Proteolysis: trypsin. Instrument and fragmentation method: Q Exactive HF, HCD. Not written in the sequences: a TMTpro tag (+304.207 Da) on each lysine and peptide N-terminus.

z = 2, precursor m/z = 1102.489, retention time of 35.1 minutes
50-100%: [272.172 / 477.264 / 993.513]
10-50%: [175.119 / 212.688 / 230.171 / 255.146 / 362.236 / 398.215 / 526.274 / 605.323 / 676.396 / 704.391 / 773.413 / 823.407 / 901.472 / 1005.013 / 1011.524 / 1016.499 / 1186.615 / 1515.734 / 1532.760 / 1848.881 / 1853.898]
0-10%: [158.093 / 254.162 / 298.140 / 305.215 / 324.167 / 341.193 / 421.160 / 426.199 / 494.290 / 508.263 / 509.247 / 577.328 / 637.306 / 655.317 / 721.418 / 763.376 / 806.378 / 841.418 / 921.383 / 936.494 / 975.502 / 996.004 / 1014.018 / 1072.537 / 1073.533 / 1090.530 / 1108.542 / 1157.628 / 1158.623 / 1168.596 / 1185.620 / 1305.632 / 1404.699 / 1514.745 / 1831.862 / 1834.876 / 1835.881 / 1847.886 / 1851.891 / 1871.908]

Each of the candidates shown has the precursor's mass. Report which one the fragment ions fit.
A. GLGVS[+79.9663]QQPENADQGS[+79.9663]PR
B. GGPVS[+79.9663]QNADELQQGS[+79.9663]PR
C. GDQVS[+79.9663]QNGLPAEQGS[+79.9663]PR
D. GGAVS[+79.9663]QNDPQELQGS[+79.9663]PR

Candidate C. Number of matched b and y ions: 3 for A, 3 for B, 7 for C and 3 for D.

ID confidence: 99%
Annotation:
175.119  y1
272.172  y2
921.383  y8
362.236  b1
477.264  b2
605.323  b3
704.391  b4
158.093  y1-NH3
254.162  y2-H2O
255.146  y2-NH3
341.193  y3-H3PO4
421.160  y3-H2O
398.215  y4-H3PO4
526.274  y5-H3PO4
655.317  y6-H3PO4
823.407  y8-H3PO4
936.494  y9-H3PO4
993.513  y10-H3PO4
773.413  b5-H3PO4
901.472  b6-H3PO4
1072.537  b8-H3PO4
1185.620  b9-H3PO4
577.328  a3
676.396  a4
298.140  int PAE
426.199  int PAEQ
305.215  whole tag
1073.533  b8-H3PO4 iso1